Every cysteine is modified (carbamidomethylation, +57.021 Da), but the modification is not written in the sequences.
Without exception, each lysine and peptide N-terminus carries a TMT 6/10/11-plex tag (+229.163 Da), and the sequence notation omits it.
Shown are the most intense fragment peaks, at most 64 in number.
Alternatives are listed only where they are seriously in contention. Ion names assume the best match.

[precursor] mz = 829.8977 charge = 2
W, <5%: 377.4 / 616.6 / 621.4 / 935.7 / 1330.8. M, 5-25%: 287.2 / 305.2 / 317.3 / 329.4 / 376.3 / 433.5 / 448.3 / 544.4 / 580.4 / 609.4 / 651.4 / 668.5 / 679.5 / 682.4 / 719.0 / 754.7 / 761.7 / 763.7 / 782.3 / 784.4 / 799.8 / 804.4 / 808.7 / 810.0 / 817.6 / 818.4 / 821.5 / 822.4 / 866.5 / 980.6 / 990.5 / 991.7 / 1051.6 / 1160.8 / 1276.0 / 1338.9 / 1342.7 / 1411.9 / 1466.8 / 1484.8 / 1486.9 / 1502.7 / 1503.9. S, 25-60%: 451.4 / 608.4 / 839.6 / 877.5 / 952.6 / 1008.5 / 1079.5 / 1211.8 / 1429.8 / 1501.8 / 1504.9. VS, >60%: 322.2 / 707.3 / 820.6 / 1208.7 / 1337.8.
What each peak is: 305.2 [y2-NH3], 317.3 [b1], 322.2 [y2], 448.3 [b2], 451.4 [y3], 608.4 [b3], 609.4 [b3 iso1], 651.4 [y5], 679.5 [a4], 707.3 [b4], 782.3 [y6], 820.6 [b5], 821.5 [b5 iso1], 839.6 [y7], 877.5 [b6], 935.7 [y8-NH3], 952.6 [y8], 980.6 [a7], 990.5 [b7-H2O], 1008.5 [b7], 1051.6 [y9], 1079.5 [b8], 1208.7 [b9], 1211.8 [y10], 1337.8 [b10], 1338.9 [b10 iso1], 1342.7 [y11], 1466.8 [b11-H2O], 1484.8 [b11]
What it could be: {"SMCVLGMAEEFR": "confident, 99%"}
Mods: only the fixed ones | Elemental formula: C67[13C]4H116N17[15N]O21S3 | Mass error: -1.2 ppm | Share of listed intensity explained: 73% | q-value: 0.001

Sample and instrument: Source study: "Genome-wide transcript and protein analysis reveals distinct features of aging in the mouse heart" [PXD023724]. The sample originates from Mus musculus. Whole hearts lysed in SDS buffer, reduced/alkylated, methanol/chloroform precipitated, Lys-C/trypsin digested, TMT 10-plex labelled, basic reversed-phase fractionated into 24 fractions, LC-MS/MS on Orbitrap Fusion. Sample conditions: strain: Diversity Outbred; material: heart; mixed in run: 10 mice of ages 6, 12 and 18 months, both sexes. Proteolysis was carried out with trypsin. How were the spectra acquired? On Orbitrap Fusion, using CID. Fragment masses are of low resolution, good to about 0.5 m/z.